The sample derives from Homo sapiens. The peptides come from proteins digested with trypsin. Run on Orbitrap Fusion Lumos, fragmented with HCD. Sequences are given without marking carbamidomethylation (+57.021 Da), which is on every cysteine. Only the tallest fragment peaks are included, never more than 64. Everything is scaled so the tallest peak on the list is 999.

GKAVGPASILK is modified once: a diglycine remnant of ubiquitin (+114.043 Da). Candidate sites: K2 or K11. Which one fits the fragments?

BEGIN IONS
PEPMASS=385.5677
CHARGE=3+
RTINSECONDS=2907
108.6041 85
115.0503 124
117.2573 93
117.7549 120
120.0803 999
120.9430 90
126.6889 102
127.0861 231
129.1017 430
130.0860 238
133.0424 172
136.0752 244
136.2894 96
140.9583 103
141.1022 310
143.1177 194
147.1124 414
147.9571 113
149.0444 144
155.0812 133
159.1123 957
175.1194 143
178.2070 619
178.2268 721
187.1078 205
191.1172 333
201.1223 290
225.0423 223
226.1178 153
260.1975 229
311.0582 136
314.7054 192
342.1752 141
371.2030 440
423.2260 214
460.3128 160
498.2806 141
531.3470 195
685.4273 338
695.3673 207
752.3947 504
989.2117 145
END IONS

It sits on K2: GK(+114.04)AVGPASILK. ion(s): y1 at 147.1124, b3 at 371.2030 and y7 at 685.4273 | fits: K2 | does not fit: K11.

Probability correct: 0.99
Interpreted peaks: 147.11 [y1] | 260.20 [y2] | 460.31 [y4] | 531.35 [y5] | 314.71 [y6^2] | 685.43 [y7] | 371.20 [b3] | 129.10 [y1-H2O] | 130.09 [y1-NH3]